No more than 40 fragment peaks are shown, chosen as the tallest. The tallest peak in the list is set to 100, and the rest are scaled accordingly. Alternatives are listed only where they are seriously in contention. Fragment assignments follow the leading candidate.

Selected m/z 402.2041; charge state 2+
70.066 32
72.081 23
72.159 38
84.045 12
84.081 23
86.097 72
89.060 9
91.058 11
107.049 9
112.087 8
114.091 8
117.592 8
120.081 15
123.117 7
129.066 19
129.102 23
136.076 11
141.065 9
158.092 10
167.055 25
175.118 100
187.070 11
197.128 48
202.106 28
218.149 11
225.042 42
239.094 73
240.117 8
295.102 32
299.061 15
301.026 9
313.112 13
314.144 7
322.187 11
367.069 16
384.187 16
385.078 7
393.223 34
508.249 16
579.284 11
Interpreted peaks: 175.118 [y1] | 322.187 [y2] | 393.223 [y3] | 508.249 [y4] | 579.284 [y5] | 158.092 [y1-NH3] | 84.045 [a1] | 197.128 [a2] | 86.097 [imm(L/I)] | 112.087 [imm(R-NH3)] | 120.081 [imm(F)]
Top hit: [-17.0265]-QIADAFR, 99%
Chemical formula: C36H54N10O11 | Calculated monoisotopic mass: 802.3974 Da | Explained intensity: 38% | From protein: Plasmid stabilization system protein (NITMOv2_1736, A0A0K2GB09) | Residues: 25-31 | Organism: Nitrospira moscoviensis | Residues whose order the peaks leave open: Q1-I2

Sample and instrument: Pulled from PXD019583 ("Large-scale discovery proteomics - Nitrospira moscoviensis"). The sample originates from Nitrospira moscoviensis. Sample conditions: run type: fraction series; strain: M-1; genome: NZ_CP011801.1; material: cells; medium: NOB mineral salts medium with nitrite; setting: membrane bioreactor, steady state; extract: soluble protein fraction, high pH reversed-phase fractionated; fraction: high pH fraction 3. Digest: trypsin. Data acquired on Q Exactive.